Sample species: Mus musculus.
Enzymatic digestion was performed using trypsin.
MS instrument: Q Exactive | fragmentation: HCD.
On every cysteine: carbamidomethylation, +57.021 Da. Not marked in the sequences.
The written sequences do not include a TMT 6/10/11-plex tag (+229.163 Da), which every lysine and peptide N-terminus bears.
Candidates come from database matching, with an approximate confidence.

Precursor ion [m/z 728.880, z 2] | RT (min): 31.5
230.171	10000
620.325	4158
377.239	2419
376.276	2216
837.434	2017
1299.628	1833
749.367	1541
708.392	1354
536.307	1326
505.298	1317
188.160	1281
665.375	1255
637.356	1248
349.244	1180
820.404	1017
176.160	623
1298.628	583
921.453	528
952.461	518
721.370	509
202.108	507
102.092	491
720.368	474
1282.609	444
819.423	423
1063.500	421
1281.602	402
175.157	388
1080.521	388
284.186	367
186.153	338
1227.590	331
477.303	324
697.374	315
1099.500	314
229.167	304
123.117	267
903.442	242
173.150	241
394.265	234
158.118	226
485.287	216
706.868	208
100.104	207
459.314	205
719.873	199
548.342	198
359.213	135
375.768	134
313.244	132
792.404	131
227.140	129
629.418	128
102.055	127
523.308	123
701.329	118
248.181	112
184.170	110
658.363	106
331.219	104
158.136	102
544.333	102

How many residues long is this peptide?
Length: 8 residues.

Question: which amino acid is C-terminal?
Lysine, written K.

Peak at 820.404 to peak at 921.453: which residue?
The gap is 101.049, which matches threonine (T), residue mass 101.048.

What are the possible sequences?
FQDEATCK (0.99)

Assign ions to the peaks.
102.055: E immonium
230.171: intact tag
349.244: a1
376.276: y1
377.239: b1
477.303: a2
505.298: b2
536.307: y2
620.325: b3
637.356: y3
708.392: y4
719.873: parent-H2O++
720.368: parent-NH3++
721.370: a4
749.367: b4
792.404: a5
819.423: y5-H2O
820.404: b5
837.434: y5
903.442: b6-H2O
921.453: b6
952.461: y6
1063.500: y7-NH3
1080.521: y7

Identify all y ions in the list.
y1, y2, y3, y4, y5, y6 and y7.

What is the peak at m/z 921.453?
m/z 921.453: b6, the first 6 residues (FQDEAT), charge 1+.

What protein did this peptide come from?
Epidermal growth factor receptor (Egfr, Q01279), residues 254 to 261.